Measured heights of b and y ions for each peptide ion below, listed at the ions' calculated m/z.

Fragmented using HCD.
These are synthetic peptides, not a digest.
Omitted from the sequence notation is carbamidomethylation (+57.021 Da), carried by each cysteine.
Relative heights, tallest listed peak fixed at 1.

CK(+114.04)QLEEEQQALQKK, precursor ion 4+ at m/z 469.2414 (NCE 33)
587.39, Intensität 1.000 "y5+"
551.30, Intensität 0.850 "y9++"
531.23, Intensität 0.760 "b3+"
516.35, Intensität 0.660 "y4+"
147.11, Intensität 0.510 "y1+"
715.45, Intensität 0.460 "y6+"
615.82, Intensität 0.450 "y10++"
275.21, Intensität 0.430 "y2+"
403.27, Intensität 0.360 "y3+"
403.18, Intensität 0.310 "b2+"
486.78, Intensität 0.310 "y8++"
672.36, Intensität 0.260 "y11++"
644.32, Intensität 0.250 "b4+"
843.50, Intensität 0.220 "y7+"
972.55, Intensität 0.210 "y8+"
239.15, Intensität 0.160 "y6+++"
266.12, Intensität 0.150 "b3++"
422.26, Intensität 0.130 "y7++"
322.66, Intensität 0.090 "b4++"
1101.59, Intensität 0.080 "y9+"
294.20, Intensität 0.070 "y5++"

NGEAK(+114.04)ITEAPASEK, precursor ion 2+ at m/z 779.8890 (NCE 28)
832.40, Intensität 1.000 "y8+"
945.49, Intensität 0.830 "y9+"
531.28, Intensität 0.620 "y5+"
722.87, Intensität 0.430 "y13++"
602.31, Intensität 0.370 "y6+"
614.29, Intensität 0.300 "b5+"
727.37, Intensität 0.260 "b6+"
1187.63, Intensität 0.240 "y10+"
1258.66, Intensität 0.230 "y11+"
629.84, Intensität 0.220 "y11++"
301.11, Intensität 0.210 "b3+"
731.36, Intensität 0.210 "y7+"
1028.50, Intensität 0.160 "b9+"
594.32, Intensität 0.140 "y10++"
172.07, Intensität 0.120 "b2+"
372.15, Intensität 0.120 "b4+"
363.19, Intensität 0.100 "y3+"
957.46, Intensität 0.080 "b8+"
694.36, Intensität 0.060 "y12++"
828.42, Intensität 0.060 "b7+"
147.11, Intensität 0.050 "y1+"
276.16, Intensität 0.050 "y2+"
434.22, Intensität 0.030 "y4+"
1196.59, Intensität 0.020 "b11+"
1283.62, Intensität 0.020 "b12+"
1412.67, Intensität 0.020 "b13+"

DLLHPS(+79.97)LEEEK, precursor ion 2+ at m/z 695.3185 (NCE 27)
479.26, Intensität 1.000 "b4+"
911.38, Intensität 0.590 "y7+"
524.72, Intensität 0.480 "y8++"
276.16, Intensität 0.290 "y2+"
229.12, Intensität 0.270 "b2+"
581.26, Intensität 0.230 "y9++"
637.81, Intensität 0.220 "y10++"
147.11, Intensität 0.210 "y1+"
1114.48, Intensität 0.200 "b9+"
1243.52, Intensität 0.170 "b10+"
1048.43, Intensität 0.130 "y8+"
647.32, Intensität 0.120 "y5+"
342.20, Intensität 0.070 "b3+"

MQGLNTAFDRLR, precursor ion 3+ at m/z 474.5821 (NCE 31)
581.82, Intensität 1.000 "y10++"
645.85, Intensität 0.350 "y11++"
496.77, Intensität 0.090 "y8++"
260.11, Intensität 0.060 "b2+"
444.30, Intensität 0.060 "y3+"
553.31, Intensität 0.060 "y9++"
439.75, Intensität 0.050 "y7++"
175.12, Intensität 0.040 "y1+"
222.66, Intensität 0.030 "y3++"
288.20, Intensität 0.020 "y2+"
317.13, Intensität 0.020 "b3+"

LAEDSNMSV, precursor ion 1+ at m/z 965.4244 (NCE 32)
185.13, Intensität 1.000 "b2+"
429.20, Intensität 0.910 "b4+"
761.31, Intensität 0.890 "b7+"
630.27, Intensität 0.690 "b6+"
516.23, Intensität 0.550 "b5+"
314.17, Intensität 0.380 "b3+"
205.12, Intensität 0.210 "y2+"
336.16, Intensität 0.200 "y3+"
848.35, Intensität 0.140 "b8+"

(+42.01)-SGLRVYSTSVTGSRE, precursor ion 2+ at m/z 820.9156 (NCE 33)
756.39, Intensität 1.000 "y14++"
1086.51, Intensität 0.200 "y10+"
747.39, Intensität 0.180 "b14++"
923.44, Intensität 0.160 "y9+"
1185.57, Intensität 0.140 "y11+"
300.16, Intensität 0.100 "b3+"
456.26, Intensität 0.100 "b4+"
1092.57, Intensität 0.080 "b10+"
836.41, Intensität 0.070 "y8+"
993.50, Intensität 0.070 "b9+"
549.26, Intensität 0.060 "y5+"
735.36, Intensität 0.060 "y7+"
718.39, Intensität 0.050 "b6+"
1193.62, Intensität 0.050 "b11+"
448.22, Intensität 0.040 "y4+"
906.47, Intensität 0.040 "b8+"
1250.64, Intensität 0.040 "b12+"
555.32, Intensität 0.030 "b5+"
648.33, Intensität 0.030 "y6+"
671.34, Intensität 0.030 "y12++"
805.42, Intensität 0.030 "b7+"
304.16, Intensität 0.020 "y2+"
1337.67, Intensität 0.020 "b13+"
148.06, Intensität 0.010 "y1+"

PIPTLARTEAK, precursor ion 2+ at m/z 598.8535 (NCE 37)
986.56, Intensität 1.000 "y9+"
493.79, Intensität 0.530 "y9++"
889.51, Intensität 0.260 "y8+"
788.46, Intensität 0.180 "y7+"
211.14, Intensität 0.160 "b2+"
218.15, Intensität 0.120 "y2+"
147.11, Intensität 0.100 "y1+"
675.38, Intensität 0.090 "y6+"
445.26, Intensität 0.040 "y8++"
394.73, Intensität 0.020 "y7++"
448.24, Intensität 0.020 "y4+"
550.33, Intensität 0.020 "y10++"
604.34, Intensität 0.020 "y5+"
979.56, Intensität 0.020 "b9+"
1099.65, Intensität 0.020 "y10+"

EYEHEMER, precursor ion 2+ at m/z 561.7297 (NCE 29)
351.16, Intensität 1.000 "y5++"
564.24, Intensität 0.920 "y4+"
701.30, Intensität 0.920 "y5+"
830.35, Intensität 0.670 "y6+"
435.20, Intensität 0.440 "y3+"
497.21, Intensität 0.410 "y7++"
175.12, Intensität 0.400 "y1+"
415.68, Intensität 0.330 "y6++"
293.11, Intensität 0.230 "b2+"
304.16, Intensität 0.150 "y2+"
559.21, Intensität 0.100 "b4+"
948.34, Intensität 0.080 "b7+"
993.41, Intensität 0.080 "y7+"
688.26, Intensität 0.060 "b5+"

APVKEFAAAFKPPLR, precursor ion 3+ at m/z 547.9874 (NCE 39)
482.31, Intensität 1.000 "y4+"
169.10, Intensität 0.160 "b2+"
175.12, Intensität 0.160 "y1+"
385.26, Intensität 0.160 "y3+"
610.40, Intensität 0.160 "y5+"
757.47, Intensität 0.150 "y6+"
828.51, Intensität 0.120 "y7+"
241.66, Intensität 0.100 "y4++"
899.55, Intensität 0.100 "y8+"
814.45, Intensität 0.070 "b8+"
970.58, Intensität 0.070 "y9+"
743.41, Intensität 0.060 "b7+"
1117.65, Intensität 0.060 "y10+"
687.90, Intensität 0.050 "y12++"
672.37, Intensität 0.040 "b6+"
1246.69, Intensität 0.040 "y11+"
268.17, Intensität 0.030 "b3+"
525.30, Intensität 0.030 "b5+"
559.33, Intensität 0.030 "y10++"
885.48, Intensität 0.030 "b9+"
288.20, Intensität 0.020 "y2+"
305.71, Intensität 0.020 "y5++"
372.21, Intensität 0.020 "b7++"
396.26, Intensität 0.020 "b4+"
485.80, Intensität 0.020 "y9++"
623.85, Intensität 0.020 "y11++"
737.43, Intensität 0.020 "y13++"
450.28, Intensität 0.010 "y8++"

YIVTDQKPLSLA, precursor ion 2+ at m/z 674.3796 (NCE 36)
277.15, Intensität 1.000 "b2+"
500.31, Intensität 0.580 "y5+"
972.54, Intensität 0.270 "y9+"
628.40, Intensität 0.170 "y6+"
203.14, Intensität 0.150 "y2+"
1071.60, Intensität 0.140 "y10+"
871.49, Intensität 0.100 "y8+"
290.17, Intensität 0.080 "y3+"
376.22, Intensität 0.070 "b3+"
756.46, Intensität 0.060 "y7+"
477.27, Intensität 0.030 "b4+"
592.30, Intensität 0.030 "b5+"

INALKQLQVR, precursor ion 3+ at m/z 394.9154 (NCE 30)
643.39, Intensität 1.000 "y5+"
402.25, Intensität 0.850 "y3+"
515.33, Intensität 0.810 "y4+"
175.12, Intensität 0.400 "y1+"
274.19, Intensität 0.380 "y2+"
386.25, Intensität 0.090 "y6++"
478.31, Intensität 0.090 "y8++"
535.33, Intensität 0.080 "y9++"
668.41, Intensität 0.080 "b6+"
442.79, Intensität 0.060 "y7++"
771.48, Intensität 0.060 "y6+"
270.68, Intensität 0.040 "b5++"
540.35, Intensität 0.040 "b5+"
258.17, Intensität 0.030 "y4++"
884.57, Intensität 0.020 "y7+"
955.60, Intensität 0.020 "y8+"

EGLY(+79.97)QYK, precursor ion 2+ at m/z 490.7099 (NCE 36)
681.26, Intensität 1.000 "y4+"
310.18, Intensität 0.690 "y2+"
147.11, Intensität 0.490 "y1+"
397.68, Intensität 0.170 "y5++"
438.23, Intensität 0.150 "y3+"
794.35, Intensität 0.100 "y5+"
187.07, Intensität 0.090 "b2+"
851.37, Intensität 0.090 "y6+"
426.19, Intensität 0.030 "y6++"
543.19, Intensität 0.020 "b4+"

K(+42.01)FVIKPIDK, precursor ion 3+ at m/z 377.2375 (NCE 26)
472.28, Intensität 1.000 "y4+"
417.25, Intensität 0.810 "b3+"
236.64, Intensität 0.540 "y4++"
318.18, Intensität 0.500 "b2+"
262.14, Intensität 0.380 "y2+"
480.30, Intensität 0.260 "y8++"
600.37, Intensität 0.240 "y5+"
713.46, Intensität 0.190 "y6+"
406.77, Intensität 0.180 "y7++"
375.22, Intensität 0.140 "y3+"
147.11, Intensität 0.130 "y1+"
530.33, Intensität 0.080 "b4+"
300.69, Intensität 0.070 "y5++"
357.23, Intensität 0.070 "y6++"
378.24, Intensität 0.030 "b6++"
812.52, Intensität 0.030 "y7+"
434.79, Intensität 0.010 "b7++"
492.30, Intensität 0.010 "b8++"